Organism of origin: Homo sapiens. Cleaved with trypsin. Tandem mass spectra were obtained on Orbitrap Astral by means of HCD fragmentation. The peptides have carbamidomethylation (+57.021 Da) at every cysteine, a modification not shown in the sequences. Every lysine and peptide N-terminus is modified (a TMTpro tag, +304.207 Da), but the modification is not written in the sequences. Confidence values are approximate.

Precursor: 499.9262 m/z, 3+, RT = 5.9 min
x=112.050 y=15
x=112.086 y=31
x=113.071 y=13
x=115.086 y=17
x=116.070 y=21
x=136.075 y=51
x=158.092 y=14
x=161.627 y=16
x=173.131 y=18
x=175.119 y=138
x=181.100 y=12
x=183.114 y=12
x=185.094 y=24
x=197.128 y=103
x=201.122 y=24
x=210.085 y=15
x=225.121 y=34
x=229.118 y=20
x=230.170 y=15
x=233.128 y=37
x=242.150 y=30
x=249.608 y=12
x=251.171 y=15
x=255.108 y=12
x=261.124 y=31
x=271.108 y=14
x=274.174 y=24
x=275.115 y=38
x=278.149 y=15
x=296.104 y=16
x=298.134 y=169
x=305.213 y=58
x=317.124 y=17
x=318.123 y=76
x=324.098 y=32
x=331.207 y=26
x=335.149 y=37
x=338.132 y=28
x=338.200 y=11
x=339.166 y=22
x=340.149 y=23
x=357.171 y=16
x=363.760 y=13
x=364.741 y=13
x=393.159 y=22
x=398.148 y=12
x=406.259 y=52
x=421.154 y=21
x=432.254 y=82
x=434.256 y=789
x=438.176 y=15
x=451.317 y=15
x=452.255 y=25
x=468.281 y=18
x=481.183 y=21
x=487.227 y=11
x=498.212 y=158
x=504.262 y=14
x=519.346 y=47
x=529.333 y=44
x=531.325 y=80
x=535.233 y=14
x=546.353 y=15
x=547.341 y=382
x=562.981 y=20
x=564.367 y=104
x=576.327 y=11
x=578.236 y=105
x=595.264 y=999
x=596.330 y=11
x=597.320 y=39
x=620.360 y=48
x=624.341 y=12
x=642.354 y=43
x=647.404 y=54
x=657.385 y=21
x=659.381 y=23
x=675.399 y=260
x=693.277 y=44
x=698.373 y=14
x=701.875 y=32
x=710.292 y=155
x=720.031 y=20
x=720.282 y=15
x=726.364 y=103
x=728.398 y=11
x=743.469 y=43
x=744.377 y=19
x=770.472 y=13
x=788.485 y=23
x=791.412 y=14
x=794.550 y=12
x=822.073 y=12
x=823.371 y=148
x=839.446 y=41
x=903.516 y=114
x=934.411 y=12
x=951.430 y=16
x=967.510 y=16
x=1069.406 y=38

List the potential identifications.
EIQLDPYCR
Estimated probability: 99%
Also possible: none close

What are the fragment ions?
| m/z | ion |
|---|---|
| 112.086 | imm R-NH3 |
| 136.075 | imm Y |
| 158.092 | y1-NH3 |
| 175.119 | y1 |
| 201.122 | LD-CO internal |
| 229.118 | LD internal |
| 233.128 | PY-CO internal |
| 242.150 | IQ internal |
| 249.608 | y3 2+ |
| 261.124 | PY internal |
| 296.104 | YC-CO internal |
| 298.134 | y4 2+ |
| 305.213 | intact tag |
| 318.123 | y2-NH3 |
| 324.098 | YC internal |
| 335.149 | y2 |
| 406.259 | a1 |
| 421.154 | PYC internal |
| 434.256 | b1 |
| 481.183 | y3-NH3 |
| 498.212 | y3 |
| 519.346 | a2 |
| 529.333 | b2-H2O |
| 547.341 | b2 |
| 578.236 | y4-NH3 |
| 595.264 | y4 |
| 647.404 | a3 |
| 657.385 | b3-H2O |
| 675.399 | b3 |
| 710.292 | y5 |
| 770.472 | b4-H2O |
| 788.485 | b4 |
| 823.371 | y6 |
| 903.516 | b5 |
| 934.411 | y7-NH3 |
| 951.430 | y7 |

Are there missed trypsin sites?
None.

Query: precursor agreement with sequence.
Taking 499.9279 as the calculated m/z, the error equals -3.4 ppm.